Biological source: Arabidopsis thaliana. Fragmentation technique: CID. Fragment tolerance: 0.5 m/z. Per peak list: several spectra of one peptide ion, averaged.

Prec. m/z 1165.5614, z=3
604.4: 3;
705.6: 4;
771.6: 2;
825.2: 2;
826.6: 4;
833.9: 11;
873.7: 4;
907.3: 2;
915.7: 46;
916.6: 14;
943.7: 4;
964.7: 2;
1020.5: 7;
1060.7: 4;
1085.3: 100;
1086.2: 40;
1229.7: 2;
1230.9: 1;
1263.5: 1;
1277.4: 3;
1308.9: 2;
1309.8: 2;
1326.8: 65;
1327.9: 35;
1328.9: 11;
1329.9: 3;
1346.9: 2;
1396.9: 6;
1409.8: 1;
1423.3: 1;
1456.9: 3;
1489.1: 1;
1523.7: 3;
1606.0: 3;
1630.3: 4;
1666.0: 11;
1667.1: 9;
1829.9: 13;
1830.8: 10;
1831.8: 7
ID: (itraq8)-C(cam)VFDHWEMMSSDPLEPGTQASVLVADIR
Confidence: fairly confident
Modifications: an iTRAQ 8-plex tag on the N-terminus and carbamidomethylation on C1
Calculated mass: 3493.6623 Da
Bond coverage: 6 of 27
Protein: Elongation factor 2 (LOS1, Q9ASR1)
Taxon: Arabidopsis thaliana
Stretches of unproven order: C1-D4, H5-M8, M9-D12, P13-L14, P16-Q19, A20-R28
Annotation:
b15²⁺ 1085.3
y13 1326.8
b12²⁺ 915.7
y13 iso1 1327.9
b12 1829.9
y16²⁺ 833.9
y16 1666.0
b12 iso1 1830.8
y16 iso1 1667.1
b14²⁺ 1020.5
b8²⁺ 705.6
b4 826.6
y9 943.7
b9-NH3 1523.7
b21-H2O²⁺ 1346.9
b8 1409.8